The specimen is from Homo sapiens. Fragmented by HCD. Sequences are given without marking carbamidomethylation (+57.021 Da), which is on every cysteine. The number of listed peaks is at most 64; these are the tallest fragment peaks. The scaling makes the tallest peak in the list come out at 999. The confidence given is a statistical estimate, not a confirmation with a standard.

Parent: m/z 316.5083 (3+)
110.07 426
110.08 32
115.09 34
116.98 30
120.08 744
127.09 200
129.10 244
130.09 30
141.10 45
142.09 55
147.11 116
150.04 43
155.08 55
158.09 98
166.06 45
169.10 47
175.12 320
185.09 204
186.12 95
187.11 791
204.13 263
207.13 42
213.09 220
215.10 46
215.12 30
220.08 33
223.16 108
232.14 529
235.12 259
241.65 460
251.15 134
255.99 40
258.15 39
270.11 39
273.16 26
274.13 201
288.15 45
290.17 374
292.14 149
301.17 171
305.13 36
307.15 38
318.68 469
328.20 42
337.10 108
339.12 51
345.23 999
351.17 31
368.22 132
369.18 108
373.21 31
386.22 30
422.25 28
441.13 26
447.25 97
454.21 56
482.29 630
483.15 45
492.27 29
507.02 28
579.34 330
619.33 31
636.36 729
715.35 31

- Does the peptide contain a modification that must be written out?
  No modifications to list.

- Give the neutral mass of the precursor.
  946.503 Da, from (m/z − 1.00728) × 3.

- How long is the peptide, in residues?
  The peptide has 9 residues.

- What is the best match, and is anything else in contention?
  PDVGPHIGR
Confidence: near certain

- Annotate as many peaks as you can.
  imm(H): 110.07
internal GP-CO: 127.09
internal GP: 155.08
y1-NH3+: 158.09
y1+: 175.12
a2+: 185.09
internal DV-CO: 187.11
internal PH-CO: 207.13
b2+: 213.09
internal DV: 215.10
y2-NH3+: 215.12
internal HI-CO: 223.16
y2+: 232.14
internal PH: 235.12
y4++: 241.65
internal HI: 251.15
y5++: 290.17
internal GPH: 292.14
y6++: 318.68
y3-NH3+: 328.20
y3+: 345.23
y7++: 368.22
b4+: 369.18
y4+: 482.29
y5+: 579.34
y6+: 636.36

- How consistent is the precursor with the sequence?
  The calculated m/z is 316.5068, so the error is +4.9 ppm.

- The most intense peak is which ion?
  m/z 345.23 is labelled y3+, which refers to the last 3 residues (IGR), charge 1+.